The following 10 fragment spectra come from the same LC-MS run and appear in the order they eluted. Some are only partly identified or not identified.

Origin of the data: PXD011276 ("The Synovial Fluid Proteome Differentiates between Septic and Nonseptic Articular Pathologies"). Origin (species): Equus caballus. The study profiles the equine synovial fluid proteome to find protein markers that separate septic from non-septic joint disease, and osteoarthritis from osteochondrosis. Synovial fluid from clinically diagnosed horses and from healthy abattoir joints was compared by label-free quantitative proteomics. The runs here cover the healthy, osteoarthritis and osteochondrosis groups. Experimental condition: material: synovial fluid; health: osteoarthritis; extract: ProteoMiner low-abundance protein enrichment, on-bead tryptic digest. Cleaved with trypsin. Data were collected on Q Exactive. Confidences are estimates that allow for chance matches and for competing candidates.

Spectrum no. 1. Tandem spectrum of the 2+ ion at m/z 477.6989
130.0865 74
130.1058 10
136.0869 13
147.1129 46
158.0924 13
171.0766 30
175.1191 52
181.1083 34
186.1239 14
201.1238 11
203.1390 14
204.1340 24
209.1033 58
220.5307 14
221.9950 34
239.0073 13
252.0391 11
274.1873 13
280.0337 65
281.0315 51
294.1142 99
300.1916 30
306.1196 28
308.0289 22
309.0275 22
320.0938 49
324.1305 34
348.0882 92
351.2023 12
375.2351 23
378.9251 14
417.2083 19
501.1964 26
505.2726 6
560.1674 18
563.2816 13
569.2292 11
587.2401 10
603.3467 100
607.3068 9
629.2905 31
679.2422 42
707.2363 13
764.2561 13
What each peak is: y1-NH3+ at 130.0865, y1+ at 147.1129, a2+ at 181.1083, b2+ at 209.1033, a3+ at 320.0938, b3+ at 348.0882, b5+ at 560.1674, y5+ at 607.3068, a6+ at 679.2422, b6+ at 707.2363
Top hit: HADPDFTK plus an aluminium ion in place of three protons (+23.958 Da), site not determined
Confidence in the match: probable

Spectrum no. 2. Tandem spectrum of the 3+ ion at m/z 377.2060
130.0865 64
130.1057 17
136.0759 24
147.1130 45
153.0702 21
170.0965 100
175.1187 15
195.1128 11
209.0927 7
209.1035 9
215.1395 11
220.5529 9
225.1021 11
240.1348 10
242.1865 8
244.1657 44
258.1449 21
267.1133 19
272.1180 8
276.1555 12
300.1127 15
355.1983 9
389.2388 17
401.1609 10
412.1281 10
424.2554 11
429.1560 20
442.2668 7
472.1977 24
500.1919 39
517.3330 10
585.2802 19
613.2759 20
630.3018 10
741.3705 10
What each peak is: y1-NH3+ at 130.0865, y1+ at 147.1130, internal LK at 242.1865, y2-H2O+ at 258.1449, a2+ at 272.1180, y2+ at 276.1555, b2+ at 300.1127, y3+ at 389.2388, a3+ at 401.1609, b3-NH3+ at 412.1281, b3+ at 429.1560, internal EALK at 442.2668, a4+ at 472.1977, b4+ at 500.1919, y4+ at 517.3330, a5+ at 585.2802, b5+ at 613.2759, b6+ at 741.3705
Top hit: C[Pyro-carbamidomethyl]REALKLEK
Confidence in the match: likely

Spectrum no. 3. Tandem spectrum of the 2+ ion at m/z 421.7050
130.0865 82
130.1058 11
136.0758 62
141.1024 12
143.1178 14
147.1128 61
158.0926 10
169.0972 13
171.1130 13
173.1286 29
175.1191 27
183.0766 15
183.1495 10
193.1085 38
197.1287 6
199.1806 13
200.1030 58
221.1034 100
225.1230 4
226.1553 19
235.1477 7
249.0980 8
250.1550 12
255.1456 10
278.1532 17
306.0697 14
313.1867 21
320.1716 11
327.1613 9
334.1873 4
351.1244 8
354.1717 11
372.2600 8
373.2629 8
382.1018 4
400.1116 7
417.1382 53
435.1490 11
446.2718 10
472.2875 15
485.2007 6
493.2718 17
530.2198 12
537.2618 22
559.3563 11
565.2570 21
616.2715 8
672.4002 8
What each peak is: y1-NH3+ at 130.0865, y1+ at 147.1128, b2-NH3+ at 183.0766, b2+ at 200.1030, y2+ at 278.1532, b3+ at 313.1867, y3-NH3+ at 400.1116, y3+ at 417.1382, y4+ at 530.2198, a5+ at 537.2618, b5+ at 565.2570
Top hit: AQLIDMK, carrying an aluminium ion in place of three protons (+23.958 Da) at an undetermined site
Confidence in the match: probable

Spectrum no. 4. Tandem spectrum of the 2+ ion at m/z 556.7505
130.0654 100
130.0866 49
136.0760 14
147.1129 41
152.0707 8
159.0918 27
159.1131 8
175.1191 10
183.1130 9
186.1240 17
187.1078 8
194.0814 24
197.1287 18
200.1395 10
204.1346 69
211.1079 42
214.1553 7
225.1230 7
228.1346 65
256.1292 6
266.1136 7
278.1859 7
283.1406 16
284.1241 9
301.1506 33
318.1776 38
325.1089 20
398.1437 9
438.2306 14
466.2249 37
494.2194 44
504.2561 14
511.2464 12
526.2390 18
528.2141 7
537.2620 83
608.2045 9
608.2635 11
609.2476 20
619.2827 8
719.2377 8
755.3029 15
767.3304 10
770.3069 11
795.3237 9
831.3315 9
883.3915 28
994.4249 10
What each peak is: y1-NH3+ at 130.0866, y1+ at 147.1129, imm(W) at 159.0918, y2-H2O+ at 186.1240, y2-NH3+ at 187.1078, a2+ at 200.1395, y2+ at 204.1346, b2-NH3+ at 211.1079, b2+ at 228.1346, y3-NH3+ at 301.1506, y3+ at 318.1776, a4+ at 466.2249, b4+ at 494.2194, y4+ at 504.2561, b5+ at 609.2476, y5+ at 619.2827, a6+ at 767.3304, b6+ at 795.3237
Top hit: VQLEDWNGK, carrying an aluminium ion in place of three protons (+23.958 Da) at an undetermined site
Confidence in the match: probable

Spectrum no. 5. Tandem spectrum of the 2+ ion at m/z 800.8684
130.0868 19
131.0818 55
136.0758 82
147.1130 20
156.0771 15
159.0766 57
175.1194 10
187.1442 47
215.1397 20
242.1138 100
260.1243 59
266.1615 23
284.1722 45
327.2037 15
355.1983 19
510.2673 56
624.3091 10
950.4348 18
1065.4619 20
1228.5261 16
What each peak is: y1-NH3+ at 130.0868, a2+ at 131.0818, imm(Y) at 136.0758, y1+ at 147.1130, b2+ at 159.0766, internal TL-CO at 187.1442, internal TL at 215.1397, b3-H2O+ at 242.1138, b3+ at 260.1243, y2-H2O+ at 266.1615, y2+ at 284.1722, b4-H2O+ at 355.1983, y4+ at 510.2673, y5+ at 624.3091, y7+ at 950.4348, y8+ at 1065.4619, y9+ at 1228.5261
Top hit: SATLYDYYNPEHK
Confidence in the match: confident

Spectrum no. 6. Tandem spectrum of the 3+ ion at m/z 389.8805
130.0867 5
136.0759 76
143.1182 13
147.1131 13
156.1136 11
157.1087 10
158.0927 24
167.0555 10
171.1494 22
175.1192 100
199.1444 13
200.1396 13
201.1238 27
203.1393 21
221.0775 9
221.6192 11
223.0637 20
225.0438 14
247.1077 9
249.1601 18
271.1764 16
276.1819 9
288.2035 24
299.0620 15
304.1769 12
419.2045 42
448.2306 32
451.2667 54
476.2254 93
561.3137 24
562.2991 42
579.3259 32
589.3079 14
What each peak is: imm(Y) at 136.0759, y1-H2O+ at 157.1087, y1-NH3+ at 158.0927, y1+ at 175.1192, y2-NH3+ at 271.1764, a2+ at 276.1819, y2+ at 288.2035, b2+ at 304.1769, b3+ at 419.2045, a4+ at 448.2306, y3+ at 451.2667, b4+ at 476.2254, y4-H2O+ at 561.3137, y4-NH3+ at 562.2991, y4+ at 579.3259, b5+ at 589.3079
Top hit: RFN[Deamidated]GLQYLR
Confidence in the match: confident

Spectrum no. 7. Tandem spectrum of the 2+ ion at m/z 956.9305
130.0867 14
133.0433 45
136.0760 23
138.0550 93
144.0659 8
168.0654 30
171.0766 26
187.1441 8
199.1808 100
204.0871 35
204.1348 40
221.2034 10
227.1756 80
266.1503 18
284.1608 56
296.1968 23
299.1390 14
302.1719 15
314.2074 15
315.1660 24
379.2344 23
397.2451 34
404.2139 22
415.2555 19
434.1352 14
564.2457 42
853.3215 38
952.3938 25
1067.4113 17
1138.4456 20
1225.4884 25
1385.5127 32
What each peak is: y1-NH3+ at 130.0867, imm(C(cam)) at 133.0433, a2+ at 199.1808, y2+ at 204.1348, b2+ at 227.1756, internal LST-H2O at 284.1608, b3-H2O+ at 296.1968, internal LST at 302.1719, b3+ at 314.2074, y3-H2O+ at 315.1660, b4-H2O+ at 397.2451, y4+ at 404.2139, b4+ at 415.2555, internal C[Carbamidomethyl]SAD at 434.1352, y5+ at 564.2457, y7+ at 853.3215, y8+ at 952.3938, y9+ at 1067.4113, y10+ at 1138.4456, y11+ at 1225.4884, y12+ at 1385.5127
Top hit: LLSTLC[Carbamidomethyl]SADVC[Carbamidomethyl]Q[Deamidated]C[Carbamidomethyl]AEGK
Confidence in the match: confident

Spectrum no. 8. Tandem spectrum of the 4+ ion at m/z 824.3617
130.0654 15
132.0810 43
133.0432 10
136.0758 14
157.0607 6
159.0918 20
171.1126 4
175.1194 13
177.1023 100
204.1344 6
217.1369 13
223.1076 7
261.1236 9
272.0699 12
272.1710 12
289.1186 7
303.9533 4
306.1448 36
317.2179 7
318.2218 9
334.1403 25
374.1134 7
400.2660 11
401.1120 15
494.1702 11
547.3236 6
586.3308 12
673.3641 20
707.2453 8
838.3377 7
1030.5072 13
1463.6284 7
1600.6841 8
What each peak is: imm(C(cam)) at 133.0432, imm(W) at 159.0918, internal GL at 171.1126, y1+ at 175.1194, a1+ at 177.1023, y2+ at 272.1710, a2+ at 306.1448, b2+ at 334.1403, y3+ at 400.2660, b3+ at 494.1702, y5+ at 586.3308, y6+ at 673.3641, b6-H2O+ at 707.2453, b7+ at 838.3377, y9+ at 1030.5072, y13+ at 1463.6284, y14+ at 1600.6841
Top hit: [Carbamidomethyl]-FEC[Carbamidomethyl]SSGLMLDGPTEIHC[Carbamidomethyl]SADGNWSGEKPR
Confidence in the match: possible

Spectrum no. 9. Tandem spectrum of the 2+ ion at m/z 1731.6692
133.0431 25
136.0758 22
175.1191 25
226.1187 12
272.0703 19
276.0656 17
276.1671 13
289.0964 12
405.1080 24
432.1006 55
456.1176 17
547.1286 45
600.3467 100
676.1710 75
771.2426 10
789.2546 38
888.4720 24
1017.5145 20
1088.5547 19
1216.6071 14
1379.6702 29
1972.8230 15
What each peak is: a1+ at 133.0431, imm(Y) at 136.0758, y1+ at 175.1191, internal PQ at 226.1187, b2+ at 272.0703, internal C[Carbamidomethyl]D at 276.0656, y2+ at 276.1671, internal C[Carbamidomethyl]DE at 405.1080, b3+ at 432.1006, b4+ at 547.1286, y5+ at 600.3467, b5+ at 676.1710, b6-H2O+ at 771.2426, b6+ at 789.2546, y7+ at 888.4720, y8+ at 1017.5145, y9+ at 1088.5547, y10+ at 1216.6071, y11+ at 1379.6702, y16+ at 1972.8230
Top hit: C[Carbamidomethyl]Q[Ammonia-loss]C[Carbamidomethyl]DELC[Carbamidomethyl]SYYQSC[Carbamidomethyl]C[Carbamidomethyl]ADYQAEC[Carbamidomethyl]KPQVTR
Confidence in the match: likely

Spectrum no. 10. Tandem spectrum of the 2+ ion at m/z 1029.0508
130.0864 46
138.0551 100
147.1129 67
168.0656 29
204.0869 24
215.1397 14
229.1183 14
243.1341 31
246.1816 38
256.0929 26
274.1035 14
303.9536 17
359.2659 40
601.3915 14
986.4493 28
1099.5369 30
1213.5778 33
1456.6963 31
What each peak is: y1-NH3+ at 130.0864, y1+ at 147.1129, internal EL-CO at 215.1397, internal DL at 229.1183, internal EL at 243.1341, y2+ at 246.1816, b2-H2O+ at 256.0929, b2+ at 274.1035, y3+ at 359.2659, y5+ at 601.3915, b8+ at 986.4493, b9+ at 1099.5369, b10+ at 1213.5778, b12+ at 1456.6963
Top hit: [Carbamidomethyl]-DTEGLRQELNKDLELVK
Confidence in the match: likely